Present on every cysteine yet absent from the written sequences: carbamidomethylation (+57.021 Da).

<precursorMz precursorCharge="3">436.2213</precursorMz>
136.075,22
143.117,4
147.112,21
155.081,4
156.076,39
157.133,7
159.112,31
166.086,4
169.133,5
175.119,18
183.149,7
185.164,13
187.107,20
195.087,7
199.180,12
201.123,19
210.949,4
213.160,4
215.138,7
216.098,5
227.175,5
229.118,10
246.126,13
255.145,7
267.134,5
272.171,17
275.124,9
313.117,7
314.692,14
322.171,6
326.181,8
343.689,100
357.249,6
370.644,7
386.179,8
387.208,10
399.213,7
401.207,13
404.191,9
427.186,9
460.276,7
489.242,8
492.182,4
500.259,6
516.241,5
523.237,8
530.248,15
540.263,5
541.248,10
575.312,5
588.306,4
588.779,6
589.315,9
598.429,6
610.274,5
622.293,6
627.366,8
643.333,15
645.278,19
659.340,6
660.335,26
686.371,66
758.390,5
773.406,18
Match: LQGHEGPVYAVH
Confidence: 90%
Modifications: none
Calculated monoisotopic mass: 1305.6466 Da
Backbone bonds with an ion: 6 of 11
Neutral mass: 1305.642 Da
Specificity: one end was not made by the enzyme
Annotated peaks: 156.076 = y1 | 255.145 = y2 | 326.181 = y3 | 489.242 = y4 | 588.306 = y5 | 622.293 = b6 | 588.779 = y11-NH3(2+) | 136.075 = imm Y

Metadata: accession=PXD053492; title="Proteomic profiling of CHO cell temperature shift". Sample species: Cricetulus griseus. Sample conditions: strain: CHO-K1 (monoclonal antibody producing); material: cells; medium: SFM-II; treatment: temperature shift to 31 °C. For digestion, trypsin was used. Mass spectrometer: Orbitrap Eclipse. Fragmentation method: HCD.